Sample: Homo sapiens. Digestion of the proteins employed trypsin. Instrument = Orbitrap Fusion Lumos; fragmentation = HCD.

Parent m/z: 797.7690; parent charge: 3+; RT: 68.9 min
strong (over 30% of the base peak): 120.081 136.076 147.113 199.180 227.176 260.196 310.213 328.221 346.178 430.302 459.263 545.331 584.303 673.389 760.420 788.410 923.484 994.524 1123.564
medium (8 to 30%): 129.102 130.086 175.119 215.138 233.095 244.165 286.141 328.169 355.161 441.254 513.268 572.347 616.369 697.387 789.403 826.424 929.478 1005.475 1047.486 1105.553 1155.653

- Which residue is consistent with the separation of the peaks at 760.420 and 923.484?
  Gap of 163.064 observed, consistent with residue mass 163.063 for tyrosine (Y).

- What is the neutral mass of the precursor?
  In daltons, 2390.285, from (m/z − 1.00728) × 3.

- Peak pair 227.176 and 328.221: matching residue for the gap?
  The gap comes to 101.045. The residue that fits is threonine (T), residue mass 101.048.

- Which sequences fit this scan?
  IITMLPTSINAIEAYSGAN(+0.98)GILK (prob. 99%)

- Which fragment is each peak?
  y1 = 147.113, y2 = 260.196, y4 = 430.302, y5 = 545.331, y6 = 616.369, y7 = 673.389, y8 = 760.420, y9 = 923.484, y10 = 994.524, y11 = 1123.564, b2 = 227.176, b3 = 328.221, b4 = 459.263, b5 = 572.347, b11 = 1155.653, y1-H2O = 129.102, y1-NH3 = 130.086, y11-H2O = 1105.553, b3-H2O = 310.213, b4-H2O = 441.254, a2 = 199.180, IT internal = 215.138, TM internal = 233.095, PTS internal = 286.141, ITM-H2O internal = 328.169, ITM internal = 346.178, PTSIN internal = 513.268, PTSINA internal = 584.303, immonium Y = 136.076

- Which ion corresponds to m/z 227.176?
  The ion b2 accounts for m/z 227.176: the first 2 residues (II), charge 1+.